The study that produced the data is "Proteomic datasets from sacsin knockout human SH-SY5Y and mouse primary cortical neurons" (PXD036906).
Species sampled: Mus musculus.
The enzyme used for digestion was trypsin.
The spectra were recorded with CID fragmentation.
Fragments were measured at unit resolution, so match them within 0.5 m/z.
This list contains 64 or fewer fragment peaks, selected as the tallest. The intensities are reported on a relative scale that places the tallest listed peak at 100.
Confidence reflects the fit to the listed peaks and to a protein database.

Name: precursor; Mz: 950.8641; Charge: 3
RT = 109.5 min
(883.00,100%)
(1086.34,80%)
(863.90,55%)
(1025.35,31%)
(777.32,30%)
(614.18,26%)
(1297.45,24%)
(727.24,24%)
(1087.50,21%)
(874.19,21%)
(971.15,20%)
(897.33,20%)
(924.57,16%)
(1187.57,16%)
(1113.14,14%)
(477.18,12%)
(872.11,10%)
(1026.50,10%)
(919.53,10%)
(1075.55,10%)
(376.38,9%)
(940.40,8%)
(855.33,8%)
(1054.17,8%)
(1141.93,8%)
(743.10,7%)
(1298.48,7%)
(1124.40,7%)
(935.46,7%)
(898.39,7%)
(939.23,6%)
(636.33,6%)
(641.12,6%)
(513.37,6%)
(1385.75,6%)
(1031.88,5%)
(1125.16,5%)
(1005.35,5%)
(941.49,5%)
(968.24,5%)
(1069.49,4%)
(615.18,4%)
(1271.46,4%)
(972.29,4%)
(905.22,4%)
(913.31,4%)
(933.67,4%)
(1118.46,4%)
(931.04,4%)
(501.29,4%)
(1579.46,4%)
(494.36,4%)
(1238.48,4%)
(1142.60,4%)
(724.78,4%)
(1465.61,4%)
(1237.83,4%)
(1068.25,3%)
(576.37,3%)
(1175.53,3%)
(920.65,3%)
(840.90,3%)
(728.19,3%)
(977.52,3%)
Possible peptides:
  [TMT6plex]-SALLEEVDPNPANFVGAGIIHTK[TMT6plex] (confidence 0.99)
PTMs: a TMT 6/10/11-plex tag on the N-terminus and a TMT 6/10/11-plex tag on K23; Chemical formula: C123[13C]8H210N30[15N]2O38; Precursor error: +0.4 ppm; Explained intensity: 71%; Bond coverage: 12 of 22; Precursor neutral mass: 2849.570 Da; Cleavage: one end was not made by the enzyme; Residues whose order the peaks leave open: S1-L3, L4-E5, E6-V7, P9-N10, P11-A12, G16-A17, G18-I19, I20-H21, T22-K23
Peak annotations: {"477.18": "y2", "614.18": "y3 or b4", "636.33": "y10²⁺", "727.24": "y4", "728.19": "y4 iso1", "743.10": "b5", "777.32": "y13²⁺", "863.90": "b14²⁺", "874.19": "y15-NH3²⁺ or y15-H2O²⁺", "883.00": "y15²⁺", "897.33": "y6", "898.39": "y6 iso1", "913.31": "b15²⁺", "940.40": "y16²⁺", "977.52": "b17²⁺", "1025.35": "y8", "1026.50": "y8 iso1", "1086.34": "b8", "1087.50": "b8 iso1", "1124.40": "y9", "1175.53": "y20²⁺", "1187.57": "b21²⁺", "1271.46": "y10", "1297.45": "b10", "1298.48": "b10 iso1", "1385.75": "y11", "1465.61": "b12", "1579.46": "b13"}